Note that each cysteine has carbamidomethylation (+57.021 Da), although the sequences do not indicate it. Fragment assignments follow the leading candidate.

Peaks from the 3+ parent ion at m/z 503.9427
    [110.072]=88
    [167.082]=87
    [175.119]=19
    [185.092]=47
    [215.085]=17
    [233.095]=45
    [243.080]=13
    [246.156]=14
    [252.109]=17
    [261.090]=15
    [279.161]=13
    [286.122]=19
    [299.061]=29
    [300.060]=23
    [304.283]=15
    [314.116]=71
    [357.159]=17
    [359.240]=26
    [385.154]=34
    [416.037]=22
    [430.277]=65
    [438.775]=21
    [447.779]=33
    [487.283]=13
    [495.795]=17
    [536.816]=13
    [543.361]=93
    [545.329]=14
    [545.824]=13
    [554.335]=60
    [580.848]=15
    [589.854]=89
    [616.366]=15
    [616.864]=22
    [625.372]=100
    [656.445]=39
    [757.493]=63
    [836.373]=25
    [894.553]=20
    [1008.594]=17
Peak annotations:
625.372: y12(2+)
543.361: y5
589.854: y11(2+)
110.072: immonium H
314.116: b3-H2O
430.277: y4
757.493: y7
554.335: y10(2+)
233.095: a2
656.445: y6
385.154: b4-H2O
447.779: y8(2+)
359.240: y3
836.373: b8-H2O
616.864: y12-NH3(2+)
438.775: y8-H2O(2+)
894.553: y8
175.119: y1
1008.594: y9
495.795: y9-H2O(2+)
252.109: int NH
616.366: y12-H2O(2+)
261.090: b2
580.848: y11-H2O(2+)
545.329: y10-H2O(2+)
246.156: y2
545.824: y10-NH3(2+)
243.080: b2-H2O
Candidate: EMAAVNHTILALAR, 90%
PTMs: none | Species: Homo sapiens | Stretches of unproven order: E1-M2

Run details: Sample: Homo sapiens. Fragmentation: HCD.